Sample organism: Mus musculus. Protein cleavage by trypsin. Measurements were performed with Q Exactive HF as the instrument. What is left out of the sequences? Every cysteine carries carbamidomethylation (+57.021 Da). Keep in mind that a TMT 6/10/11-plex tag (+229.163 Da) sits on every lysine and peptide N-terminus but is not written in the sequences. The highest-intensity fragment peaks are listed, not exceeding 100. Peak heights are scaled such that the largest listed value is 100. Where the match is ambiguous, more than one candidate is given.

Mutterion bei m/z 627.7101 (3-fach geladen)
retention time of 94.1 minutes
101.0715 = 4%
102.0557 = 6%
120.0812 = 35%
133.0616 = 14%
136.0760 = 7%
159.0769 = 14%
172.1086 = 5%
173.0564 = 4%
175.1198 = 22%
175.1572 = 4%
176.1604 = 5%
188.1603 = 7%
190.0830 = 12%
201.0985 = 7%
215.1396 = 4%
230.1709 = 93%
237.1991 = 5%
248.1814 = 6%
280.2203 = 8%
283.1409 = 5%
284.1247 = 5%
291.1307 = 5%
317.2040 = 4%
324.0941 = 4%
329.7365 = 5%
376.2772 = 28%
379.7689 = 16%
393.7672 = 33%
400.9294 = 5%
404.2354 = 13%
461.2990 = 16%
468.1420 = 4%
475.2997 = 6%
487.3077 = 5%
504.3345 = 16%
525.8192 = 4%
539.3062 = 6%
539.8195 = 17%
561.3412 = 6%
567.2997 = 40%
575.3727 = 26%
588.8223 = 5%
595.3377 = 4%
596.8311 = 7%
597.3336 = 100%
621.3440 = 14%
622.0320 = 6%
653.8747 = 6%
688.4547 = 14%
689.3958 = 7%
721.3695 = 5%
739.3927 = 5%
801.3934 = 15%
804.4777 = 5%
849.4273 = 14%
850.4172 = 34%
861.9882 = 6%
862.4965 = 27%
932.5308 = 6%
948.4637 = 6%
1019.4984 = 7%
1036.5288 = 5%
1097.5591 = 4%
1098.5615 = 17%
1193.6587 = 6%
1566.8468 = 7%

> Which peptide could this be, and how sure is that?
{"KAQYEDIAQK": "99%"}

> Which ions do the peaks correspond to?
- 597.3336: b6^2
- 230.1709: whole tag
- 393.7672: b3^2
- 376.2772: y1
- 575.3727: y3
- 539.8195: b5^2
- 504.3345: y2
- 688.4547: y4
- 689.3958: b8^2
- 136.0760: imm(Y)
- 1193.6587: b6
- 653.8747: b7^2
- 475.2997: b4^2
- 932.5308: y6
- 622.0320: prec-NH3^3
- 102.0557: imm(E)
- 487.3077: y2-NH3
- 588.8223: b6-NH3^2
- 329.7365: b2^2
- 101.0715: imm(Q)

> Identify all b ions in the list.
b2, b3, b4, b5, b6, b7 and b8.

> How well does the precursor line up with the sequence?
The m/z should be 627.7065 in theory, so the error is +5.8 ppm.